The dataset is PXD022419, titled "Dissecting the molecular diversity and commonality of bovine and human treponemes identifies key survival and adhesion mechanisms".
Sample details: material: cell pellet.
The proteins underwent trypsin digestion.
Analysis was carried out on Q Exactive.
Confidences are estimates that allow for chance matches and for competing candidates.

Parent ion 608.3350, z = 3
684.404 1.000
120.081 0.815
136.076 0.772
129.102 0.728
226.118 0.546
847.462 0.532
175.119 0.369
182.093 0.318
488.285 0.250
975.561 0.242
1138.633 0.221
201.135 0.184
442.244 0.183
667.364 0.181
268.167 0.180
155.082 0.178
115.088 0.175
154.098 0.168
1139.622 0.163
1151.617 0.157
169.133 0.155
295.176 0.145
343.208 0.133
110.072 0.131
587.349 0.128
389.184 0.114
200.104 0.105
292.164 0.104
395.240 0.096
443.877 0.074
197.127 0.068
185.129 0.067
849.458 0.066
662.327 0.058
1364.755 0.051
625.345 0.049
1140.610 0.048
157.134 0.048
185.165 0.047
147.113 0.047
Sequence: QAIFPQYKYPVALER
Confidence in the match: secure
Elemental formula: C87H131N21O22
Calculated monoisotopic mass: 1821.9778 Da
Precursor error: +3.0 ppm
Cleavages seen: 8 of 14
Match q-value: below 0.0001
From protein: Aldehyde-alcohol dehydrogenase (adhE, A0A0B7H3C5)
Protein positions: 757-771
Neutral mass: 1821.983 Da
Residues whose order the peaks leave open: Q1-A2, I3-Q6, A12-E14
Assigned peaks:
m/z 175.119: y1
m/z 488.285: y4
m/z 587.349: y5
m/z 684.404: y6
m/z 847.462: y7
m/z 975.561: y8
m/z 1138.633: y9
m/z 200.104: b2
m/z 182.093: b2-18
m/z 295.176: b3-18
m/z 442.244: b4-18
m/z 667.364: b6-18
m/z 157.134: int. AI-28
m/z 169.133: int. PV-28
m/z 185.129: int. AI
m/z 197.127: int. PV
m/z 226.118: int. PQ
m/z 268.167: int. PVA
m/z 292.164: int. YK
m/z 389.184: int. PQY
m/z 120.081: imm(F)
m/z 136.076: imm(Y)